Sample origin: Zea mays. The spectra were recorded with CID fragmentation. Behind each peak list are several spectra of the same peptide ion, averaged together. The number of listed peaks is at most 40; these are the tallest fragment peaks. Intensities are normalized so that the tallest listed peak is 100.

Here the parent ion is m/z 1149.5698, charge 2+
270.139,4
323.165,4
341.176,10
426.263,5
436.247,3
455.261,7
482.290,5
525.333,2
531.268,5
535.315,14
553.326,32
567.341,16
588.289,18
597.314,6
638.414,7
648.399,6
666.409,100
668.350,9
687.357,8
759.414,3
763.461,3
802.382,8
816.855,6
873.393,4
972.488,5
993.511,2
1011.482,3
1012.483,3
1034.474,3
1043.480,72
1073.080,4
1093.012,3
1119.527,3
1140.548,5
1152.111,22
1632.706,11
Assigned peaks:
531.27 y5
588.29 y6 +G
687.36 y7 +V
802.38 y8 +D
972.49 y10 +GL
1119.53 y11 +M(+15.99)
1632.71 y15
816.86 y15^2+
873.39 y16^2+ +I
1043.48 y20^2+
1093.01 y21^2+ +V
482.29 b5
553.33 b6 +A
666.41 b7 +I
763.46 b8 +P
993.51 b10 +DD
1011.48 y20-64^2+
1034.47 y20-18^2+
535.32 b6-18
648.40 b7-18
525.33 a6
638.41 a7
1140.55 parent-18^2+
270.14 internal-PAT
341.18 internal-PATA
Best match: IVPATAIPDDWM(+15.99)GLDVGPDATK [almost certain, 98%]
Explained intensity: 81%